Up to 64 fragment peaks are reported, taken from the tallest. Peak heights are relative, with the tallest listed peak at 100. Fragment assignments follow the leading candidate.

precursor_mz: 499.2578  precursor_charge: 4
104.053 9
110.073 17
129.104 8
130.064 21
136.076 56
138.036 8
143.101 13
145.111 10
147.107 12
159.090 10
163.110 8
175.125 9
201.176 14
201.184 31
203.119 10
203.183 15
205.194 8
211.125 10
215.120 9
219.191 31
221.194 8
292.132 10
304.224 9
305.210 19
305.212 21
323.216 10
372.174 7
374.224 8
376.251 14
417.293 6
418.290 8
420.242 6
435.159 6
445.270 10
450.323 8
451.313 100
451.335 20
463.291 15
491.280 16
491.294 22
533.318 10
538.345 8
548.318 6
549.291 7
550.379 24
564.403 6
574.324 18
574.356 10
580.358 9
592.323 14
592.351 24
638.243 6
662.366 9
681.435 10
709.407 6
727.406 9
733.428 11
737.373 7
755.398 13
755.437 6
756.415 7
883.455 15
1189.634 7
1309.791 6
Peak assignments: y1 +K(+304.21) at 451.313, y2 +V at 550.379, y3 +M at 681.435, y5++ +SA at 420.242, b1 +(+304.21)-W at 491.294, b2 +T at 592.351, b3 +Y at 755.398, b4 +Q at 883.455, b2-H2O at 574.324, b3-H2O at 737.373, a1 at 463.291, a3 at 727.406, immonium M at 104.053, immonium Y at 136.076, immonium W at 159.090, tag ion at 305.212
Best hit: (+304.21)-WTYQQGSSAMVK(+304.21)
Chance of being right: 0.99
Lower-ranked matches: nothing close
Calculated mass: 1993.0553 Da; Error: -26.6 ppm; Cleavages seen: 8 of 11; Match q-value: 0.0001; Order not shown by the fragments: Q5-S7, S8-A9

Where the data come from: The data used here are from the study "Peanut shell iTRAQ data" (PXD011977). The sample is from Arachis hypogaea. Enzymatic digestion was performed using trypsin. Spectra from TripleTOF 5600.